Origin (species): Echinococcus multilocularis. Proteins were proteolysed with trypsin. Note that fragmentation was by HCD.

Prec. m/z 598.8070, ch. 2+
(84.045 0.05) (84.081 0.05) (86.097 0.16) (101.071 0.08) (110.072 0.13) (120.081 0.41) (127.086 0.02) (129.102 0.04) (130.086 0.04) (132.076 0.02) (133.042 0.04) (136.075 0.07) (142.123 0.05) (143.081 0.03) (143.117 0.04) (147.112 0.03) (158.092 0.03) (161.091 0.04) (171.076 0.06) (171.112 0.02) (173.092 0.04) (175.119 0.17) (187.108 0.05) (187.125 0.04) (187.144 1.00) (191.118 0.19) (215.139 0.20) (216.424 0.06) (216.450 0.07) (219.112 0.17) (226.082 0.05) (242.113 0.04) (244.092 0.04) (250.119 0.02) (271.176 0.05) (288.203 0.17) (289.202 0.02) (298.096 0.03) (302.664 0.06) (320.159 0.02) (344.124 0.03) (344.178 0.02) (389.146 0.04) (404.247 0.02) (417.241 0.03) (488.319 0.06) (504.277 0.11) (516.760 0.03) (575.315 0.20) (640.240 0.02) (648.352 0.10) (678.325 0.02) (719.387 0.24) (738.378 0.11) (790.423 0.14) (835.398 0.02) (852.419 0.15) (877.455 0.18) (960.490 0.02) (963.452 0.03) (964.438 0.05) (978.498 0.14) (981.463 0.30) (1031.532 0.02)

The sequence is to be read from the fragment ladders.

With a charge of 2+, the precursor at m/z 598.8070 amounts to 1195.599 Da as a neutral molecule.

From the C-terminus, the y series, with water plus one proton (19.018) as its origin:
y1 175.119: +156.101 = R
y2 288.203: +113.084 = L/I
y4 488.319: +200.116 = a mass that would fit L/I + S, or T + V
y5 648.352: +160.033 = C(+57.02)
y6 719.387: +71.035 = A
y7 790.423: +71.036 = A
y8 877.455: +87.032 = S
y9 978.498: +101.043 = T
Step from the last y ion to MH+: 218.11 = a mass that would fit A + F

b-ion series, N-terminus onward, starting at 1.007 (a proton):
b2 219.112: +218.105 = a mass that would fit A + F
b3 320.159: +101.047 = T

What the steps support is <218.105>TSAAC(cam)<200.116>LR; they leave the rest open. L = Leu or Ile.

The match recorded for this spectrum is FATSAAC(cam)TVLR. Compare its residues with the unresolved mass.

The gap of 218.105 is FA, calculated 218.106.
The gap of 200.116 is TV, calculated 200.116.
Whole peptide: calculated 1195.602 Da, measured 1195.599.

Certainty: 0.99
Identified fragments:
mz,ion
86.097,L/I immonium
120.081,F immonium
133.042,C(cam) immonium
158.092,y1-NH3
175.119,y1
191.118,a2
219.112,b2
271.176,y2-NH3
288.203,y2
320.159,b3
488.319,y4
516.760,y10-NH3 2+
648.352,y5
719.387,y6
790.423,y7
877.455,y8
960.490,y9-H2O
978.498,y9
1031.532,y10-H2O